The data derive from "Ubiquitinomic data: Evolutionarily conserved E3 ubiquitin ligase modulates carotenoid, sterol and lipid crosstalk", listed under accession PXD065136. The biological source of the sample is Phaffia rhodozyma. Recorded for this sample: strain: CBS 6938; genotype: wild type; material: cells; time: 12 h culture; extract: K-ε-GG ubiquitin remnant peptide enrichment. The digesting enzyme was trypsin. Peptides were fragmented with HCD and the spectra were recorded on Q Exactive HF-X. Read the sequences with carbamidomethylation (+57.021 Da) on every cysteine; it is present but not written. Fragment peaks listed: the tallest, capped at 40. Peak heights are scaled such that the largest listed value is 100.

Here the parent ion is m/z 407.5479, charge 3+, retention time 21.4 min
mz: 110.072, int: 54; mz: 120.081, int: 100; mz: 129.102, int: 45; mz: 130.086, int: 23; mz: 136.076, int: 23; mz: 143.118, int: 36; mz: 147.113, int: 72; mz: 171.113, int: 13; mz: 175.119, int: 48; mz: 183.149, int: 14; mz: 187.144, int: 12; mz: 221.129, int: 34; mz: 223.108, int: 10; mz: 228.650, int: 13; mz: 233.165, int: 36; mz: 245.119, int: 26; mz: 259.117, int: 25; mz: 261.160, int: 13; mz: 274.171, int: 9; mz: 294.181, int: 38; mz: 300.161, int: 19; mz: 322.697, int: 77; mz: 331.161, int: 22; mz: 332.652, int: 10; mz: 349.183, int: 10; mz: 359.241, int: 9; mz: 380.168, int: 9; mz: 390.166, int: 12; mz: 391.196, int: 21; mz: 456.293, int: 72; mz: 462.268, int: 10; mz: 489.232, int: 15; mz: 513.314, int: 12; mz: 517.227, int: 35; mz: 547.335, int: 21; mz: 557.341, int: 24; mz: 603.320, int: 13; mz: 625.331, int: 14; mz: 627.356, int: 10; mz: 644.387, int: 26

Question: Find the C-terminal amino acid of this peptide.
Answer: R, that is, arginine.

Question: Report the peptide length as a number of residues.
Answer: Its length is 10 residues.

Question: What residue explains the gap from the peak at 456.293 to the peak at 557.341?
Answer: Gap of 101.048 observed, consistent with residue mass 101.048 for threonine (T).

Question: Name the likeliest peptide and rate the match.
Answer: HQNHFTPLAR [99%]

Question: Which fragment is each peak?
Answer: y1+ = 175.119 | y3+ = 359.241 | y4+ = 456.293 | y4++ = 228.650 | y5+ = 557.341 | b3+ = 380.168 | b4+ = 517.227 | b4++ = 259.117 | b5++ = 332.652 | a4+ = 489.232 | immonium H = 110.072 | immonium F = 120.081